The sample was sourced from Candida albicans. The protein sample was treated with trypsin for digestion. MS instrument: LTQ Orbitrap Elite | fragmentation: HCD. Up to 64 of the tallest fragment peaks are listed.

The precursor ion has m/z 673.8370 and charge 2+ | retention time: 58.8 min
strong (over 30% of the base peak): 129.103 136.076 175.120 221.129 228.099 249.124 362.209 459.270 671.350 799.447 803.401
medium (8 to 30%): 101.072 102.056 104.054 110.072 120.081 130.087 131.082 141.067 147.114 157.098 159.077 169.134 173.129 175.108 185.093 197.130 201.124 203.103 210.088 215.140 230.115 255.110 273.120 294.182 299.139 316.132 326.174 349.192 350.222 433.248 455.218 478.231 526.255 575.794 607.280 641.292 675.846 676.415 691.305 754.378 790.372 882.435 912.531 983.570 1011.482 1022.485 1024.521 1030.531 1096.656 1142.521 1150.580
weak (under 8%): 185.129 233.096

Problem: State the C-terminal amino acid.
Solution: Lysine, written K.

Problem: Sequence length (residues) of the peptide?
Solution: 14 residues.

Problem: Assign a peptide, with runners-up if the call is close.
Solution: ASSAGGIPVEEAMK
Estimated probability: 99%
Other possibilities: none found

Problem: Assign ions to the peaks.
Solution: 129.103 y1-H2O, 803.401 y7, 228.099 b3-H2O, 147.114 y1, 130.087 y1-NH3, 478.231 y4, 299.139 b4-H2O, 104.054 imm(M), 1030.531 y10, 159.077 b2, 526.255 PVEEA internal, 131.082 a2, 455.218 PVEE internal, 273.120 SAGG internal, 326.174 PVE internal, 102.056 imm(E), 607.280 y5, 141.067 b2-H2O, 349.192 y3

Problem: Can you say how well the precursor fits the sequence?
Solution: Error +3.5 ppm vs. calculated m/z 673.8347.